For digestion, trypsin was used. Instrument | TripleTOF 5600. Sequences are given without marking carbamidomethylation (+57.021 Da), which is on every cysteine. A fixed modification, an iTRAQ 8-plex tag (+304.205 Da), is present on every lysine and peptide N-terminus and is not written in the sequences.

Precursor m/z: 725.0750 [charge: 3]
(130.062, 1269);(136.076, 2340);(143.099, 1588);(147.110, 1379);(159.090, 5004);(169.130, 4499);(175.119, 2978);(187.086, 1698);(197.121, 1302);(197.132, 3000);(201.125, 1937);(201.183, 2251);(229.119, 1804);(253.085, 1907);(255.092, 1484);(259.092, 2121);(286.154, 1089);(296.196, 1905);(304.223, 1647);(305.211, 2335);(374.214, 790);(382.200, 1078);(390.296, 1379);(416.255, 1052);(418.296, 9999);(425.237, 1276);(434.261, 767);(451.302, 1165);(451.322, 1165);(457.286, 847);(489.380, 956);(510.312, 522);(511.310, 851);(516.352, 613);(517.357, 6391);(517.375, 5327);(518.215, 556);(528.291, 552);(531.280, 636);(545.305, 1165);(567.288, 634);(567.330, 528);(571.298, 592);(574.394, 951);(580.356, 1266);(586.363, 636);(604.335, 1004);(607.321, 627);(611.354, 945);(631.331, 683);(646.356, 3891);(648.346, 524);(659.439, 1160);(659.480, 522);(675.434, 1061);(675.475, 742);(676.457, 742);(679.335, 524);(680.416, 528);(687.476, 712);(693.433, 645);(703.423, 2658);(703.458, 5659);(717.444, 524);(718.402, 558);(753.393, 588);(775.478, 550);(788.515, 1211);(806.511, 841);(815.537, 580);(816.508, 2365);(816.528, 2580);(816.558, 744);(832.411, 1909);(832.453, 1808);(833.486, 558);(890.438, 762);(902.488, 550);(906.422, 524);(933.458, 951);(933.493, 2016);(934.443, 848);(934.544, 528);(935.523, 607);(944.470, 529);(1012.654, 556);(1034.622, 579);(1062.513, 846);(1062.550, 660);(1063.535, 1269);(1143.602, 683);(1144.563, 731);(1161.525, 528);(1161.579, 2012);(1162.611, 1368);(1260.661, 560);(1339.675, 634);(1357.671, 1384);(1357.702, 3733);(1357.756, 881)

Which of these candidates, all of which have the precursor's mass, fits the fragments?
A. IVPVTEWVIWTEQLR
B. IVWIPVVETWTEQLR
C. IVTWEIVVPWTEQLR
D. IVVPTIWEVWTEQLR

Option: B; peptide: IVWIPVVETWTEQLR. b and y ions that find a matching peak: 6 for A, 14 for B, 6 for C and 6 for D.

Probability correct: 0.99
Assigned peaks:
ion	m/z
imm(W)	159.090
y1	175.119
int. PVV	296.196
cleaved tag	305.211
a1	390.296
y3	416.255
b1	418.296
int. PVVE	425.237
a2	489.380
b2	517.357
y4	545.305
y5	646.356
b3	703.458
b4	816.528
y7	933.493
b6	1012.654
y8	1062.513
y9-18	1143.602
y9-17	1144.563
y9	1161.579
y10	1260.661
y11-18	1339.675
y11	1357.702